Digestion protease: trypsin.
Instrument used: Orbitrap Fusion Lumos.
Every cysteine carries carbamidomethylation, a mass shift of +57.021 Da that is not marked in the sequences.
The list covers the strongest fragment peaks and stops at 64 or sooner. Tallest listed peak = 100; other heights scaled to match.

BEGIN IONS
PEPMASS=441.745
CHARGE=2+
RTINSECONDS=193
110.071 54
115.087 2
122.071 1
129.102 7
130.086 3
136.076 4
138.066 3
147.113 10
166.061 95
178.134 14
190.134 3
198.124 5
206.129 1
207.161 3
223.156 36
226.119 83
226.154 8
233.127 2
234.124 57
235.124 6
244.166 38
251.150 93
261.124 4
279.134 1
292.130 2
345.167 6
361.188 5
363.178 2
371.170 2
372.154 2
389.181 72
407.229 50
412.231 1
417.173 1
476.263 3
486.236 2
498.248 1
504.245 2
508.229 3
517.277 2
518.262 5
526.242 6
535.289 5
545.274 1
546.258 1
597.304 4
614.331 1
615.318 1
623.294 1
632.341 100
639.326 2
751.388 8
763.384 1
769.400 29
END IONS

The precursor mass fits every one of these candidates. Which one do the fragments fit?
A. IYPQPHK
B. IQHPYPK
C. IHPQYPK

C - IHPQYPK. b and y ions matched in the spectrum: 2 for A, 6 for B and 9 for C.

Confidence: confident
Labelled peaks:
110.071  immonium H
129.102  y1-H2O
130.086  y1-NH3
136.076  immonium Y
147.113  y1
198.124  int. PQ-CO
223.156  a2
226.119  int. PQ
226.154  y2-H2O
233.127  int. YP-CO
244.166  y2
251.150  b2
261.124  int. YP
292.130  int. QY
363.178  int. HPQ
389.181  int. PQY
407.229  y3
476.263  b4
486.236  int. PQYP
517.277  y4-H2O
518.262  y4-NH3
526.242  int. HPQY
535.289  y4
615.318  y5-NH3
632.341  y5
639.326  b5
769.400  y6